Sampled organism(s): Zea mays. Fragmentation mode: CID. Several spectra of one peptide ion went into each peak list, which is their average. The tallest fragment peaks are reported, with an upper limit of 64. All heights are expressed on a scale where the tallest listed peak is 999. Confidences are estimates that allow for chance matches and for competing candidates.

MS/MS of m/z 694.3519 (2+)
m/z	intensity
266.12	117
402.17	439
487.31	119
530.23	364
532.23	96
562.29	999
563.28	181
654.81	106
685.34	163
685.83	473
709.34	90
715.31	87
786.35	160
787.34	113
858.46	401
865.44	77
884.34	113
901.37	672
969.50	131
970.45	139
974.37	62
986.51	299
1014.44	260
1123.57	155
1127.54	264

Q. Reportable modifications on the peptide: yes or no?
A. No, none to report.

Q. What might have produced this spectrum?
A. TYHQNAADILNK (confidence 99%)

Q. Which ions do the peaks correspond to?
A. 266.12 is internal HQ | 402.17 is b3 | 487.31 is y4 | 530.23 is b4 | 562.29 is y10++ | 685.34 is prec-H2O++ | 685.83 is prec-NH3++ | 715.31 is b6 | 786.35 is b7 | 787.34 is b7 iso1 | 858.46 is y8 | 884.34 is b8-NH3 | 901.37 is b8 | 969.50 is y9-NH3 | 986.51 is y9 | 1014.44 is b9 | 1123.57 is y10 | 1127.54 is b10